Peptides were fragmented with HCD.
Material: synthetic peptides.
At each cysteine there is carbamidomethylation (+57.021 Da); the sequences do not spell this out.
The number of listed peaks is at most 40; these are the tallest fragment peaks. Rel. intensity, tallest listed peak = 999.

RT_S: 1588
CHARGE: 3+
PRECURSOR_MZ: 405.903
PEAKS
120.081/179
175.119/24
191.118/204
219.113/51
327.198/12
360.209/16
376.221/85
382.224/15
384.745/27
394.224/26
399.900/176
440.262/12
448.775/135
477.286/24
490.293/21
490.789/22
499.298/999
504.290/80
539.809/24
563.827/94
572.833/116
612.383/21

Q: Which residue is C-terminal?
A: Arginine, written R.

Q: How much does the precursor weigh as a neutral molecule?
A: 1214.687 Da. Working: subtract the proton mass 1.00728 from the m/z, then multiply by 3.

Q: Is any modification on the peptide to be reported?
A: No modifications to list.

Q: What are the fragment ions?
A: 175.119 y1 +R | 612.383 y5 | 384.745 y6 2+ +R | 448.775 y7 2+ +Q | 499.298 y8 2+ +T | 572.833 y9 2+ +F | 382.224 y9 3+ | 219.113 b2 +AF | 440.262 y7-NH3 2+ | 490.293 y8-H2O 2+ | 490.789 y8-NH3 2+ | 563.827 y9-H2O 2+ | 191.118 a2 | 399.900 p-H2O 3+ | 120.081 immonium F

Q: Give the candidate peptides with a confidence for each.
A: {"AFTQRPNLIR": 0.99}